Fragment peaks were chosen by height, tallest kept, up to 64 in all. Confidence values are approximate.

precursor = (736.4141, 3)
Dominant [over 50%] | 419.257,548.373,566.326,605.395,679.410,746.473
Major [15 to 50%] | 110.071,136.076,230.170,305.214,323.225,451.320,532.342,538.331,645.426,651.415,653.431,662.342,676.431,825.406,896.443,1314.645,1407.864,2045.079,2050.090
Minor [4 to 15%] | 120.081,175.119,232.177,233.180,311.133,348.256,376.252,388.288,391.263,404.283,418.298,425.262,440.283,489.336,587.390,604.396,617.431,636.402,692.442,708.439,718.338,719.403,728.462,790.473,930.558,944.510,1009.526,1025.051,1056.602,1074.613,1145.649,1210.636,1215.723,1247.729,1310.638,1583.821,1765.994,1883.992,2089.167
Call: [TMTpro]-LNITPSSGATGNNAGPK[TMTpro]
Assignment confidence: 99%
Formula: C82[13C]14H161N23[15N]4O31
Monoisotopic mass: 2206.2203 Da
Precursor mass error: +0.1 ppm
Matched intensity: 35%
Cleavages seen: 12 of 16
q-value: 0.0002
Fragment matches: 305.21 intact tag, 418.30 b1, 451.32 y1, 532.34 b2, 548.37 y2, 605.40 y3, 617.43 a3, 645.43 b3, 676.43 y4, 728.46 b4-H2O, 746.47 b4, 790.47 y5, 930.56 b6, 944.51 y7-NH3, 1056.60 b8-H2O, 1074.61 b8, 1145.65 b9

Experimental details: The sample was taken from Rattus norvegicus. Cleaved with trypsin. The instrument used was Q Exactive HF.